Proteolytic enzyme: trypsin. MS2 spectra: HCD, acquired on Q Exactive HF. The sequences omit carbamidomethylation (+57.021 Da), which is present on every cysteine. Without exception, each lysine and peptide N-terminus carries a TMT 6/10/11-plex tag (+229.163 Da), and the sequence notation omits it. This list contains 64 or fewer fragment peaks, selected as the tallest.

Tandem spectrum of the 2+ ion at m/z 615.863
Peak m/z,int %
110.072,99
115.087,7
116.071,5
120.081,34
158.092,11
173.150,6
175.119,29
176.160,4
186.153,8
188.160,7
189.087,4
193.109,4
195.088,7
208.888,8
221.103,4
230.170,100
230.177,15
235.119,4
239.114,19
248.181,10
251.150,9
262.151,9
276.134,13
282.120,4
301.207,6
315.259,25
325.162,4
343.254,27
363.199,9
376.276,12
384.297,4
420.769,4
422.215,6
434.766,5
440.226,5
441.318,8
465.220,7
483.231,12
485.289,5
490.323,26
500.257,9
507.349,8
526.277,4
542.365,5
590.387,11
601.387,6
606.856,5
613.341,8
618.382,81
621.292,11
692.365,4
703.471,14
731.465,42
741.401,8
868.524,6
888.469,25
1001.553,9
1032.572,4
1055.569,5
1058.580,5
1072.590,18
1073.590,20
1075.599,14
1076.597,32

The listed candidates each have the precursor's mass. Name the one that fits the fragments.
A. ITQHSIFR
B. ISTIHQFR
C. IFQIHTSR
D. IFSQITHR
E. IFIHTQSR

Candidate C. Matched b and y ions: 3 for A, 3 for B, 14 for C, 5 for D and 7 for E.

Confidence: very high
Assigned peaks:
230.170,cleaved tag
110.072,imm. H
618.382,b(3)
731.465,b(4)
120.081,imm. F
175.119,y(1)
343.254,b(1)
490.323,b(2)
315.259,a(1)
888.469,y(7)
239.114,internal HT
703.471,a(4)
276.134,internal FQ
483.231,y(4)-NH3
158.092,y(1)-NH3
590.387,a(3)
500.257,y(4)
262.151,y(2)
363.199,y(3)
251.150,internal IH
613.341,y(5)
741.401,y(6)
868.524,b(5)
485.289,b(6)^2
606.856,precursor-H2O^2
434.766,b(5)^2
221.103,internal HT-H2O
526.277,internal FQIH
189.087,internal TS